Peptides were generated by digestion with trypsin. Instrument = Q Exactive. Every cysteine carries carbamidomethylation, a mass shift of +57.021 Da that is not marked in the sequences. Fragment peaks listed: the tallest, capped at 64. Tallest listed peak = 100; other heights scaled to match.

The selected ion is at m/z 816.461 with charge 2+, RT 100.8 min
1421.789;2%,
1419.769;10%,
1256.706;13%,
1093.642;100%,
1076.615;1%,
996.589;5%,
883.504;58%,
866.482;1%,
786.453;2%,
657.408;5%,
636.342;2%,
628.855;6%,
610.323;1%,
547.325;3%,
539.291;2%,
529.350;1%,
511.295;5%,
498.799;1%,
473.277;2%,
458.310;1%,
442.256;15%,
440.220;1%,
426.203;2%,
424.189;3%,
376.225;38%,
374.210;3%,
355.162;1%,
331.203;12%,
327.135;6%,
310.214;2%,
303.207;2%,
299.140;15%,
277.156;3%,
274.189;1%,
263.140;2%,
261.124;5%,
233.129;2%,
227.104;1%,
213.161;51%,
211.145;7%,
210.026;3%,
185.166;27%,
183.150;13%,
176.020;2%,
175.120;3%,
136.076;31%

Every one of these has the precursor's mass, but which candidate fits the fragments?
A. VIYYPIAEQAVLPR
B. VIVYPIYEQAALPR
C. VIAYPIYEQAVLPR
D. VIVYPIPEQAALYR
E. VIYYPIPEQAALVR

E fits best. Matching b and y ions: 14 for A, 3 for B, 4 for C, 3 for D and 19 for E.

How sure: 99%
Peak assignments: 136.076 = imm. Y, 175.120 = y1, 183.150 = internal PI-CO, 185.166 = a2, 211.145 = internal PI, 213.161 = b2, 227.104 = internal PE, 233.129 = internal YP-CO, 261.124 = internal YP, 274.189 = y2, 277.156 = internal IY, 299.140 = internal YY-CO, 327.135 = internal YY, 355.162 = internal PEQ, 374.210 = internal YPI, 376.225 = b3, 424.189 = internal YYP, 426.203 = internal PEQA, 440.220 = internal IYY, 442.256 = y8 2+, 458.310 = y4, 498.799 = y9 2+, 511.295 = a4, 529.350 = y5, 539.291 = b4, 547.325 = y10 2+, 610.323 = internal PEQAAL, 628.855 = y11 2+, 636.342 = b5, 657.408 = y6, 786.453 = y7, 866.482 = y8-NH3, 883.504 = y8, 996.589 = y9, 1076.615 = y10-NH3, 1093.642 = y10, 1256.706 = y11, 1419.769 = y12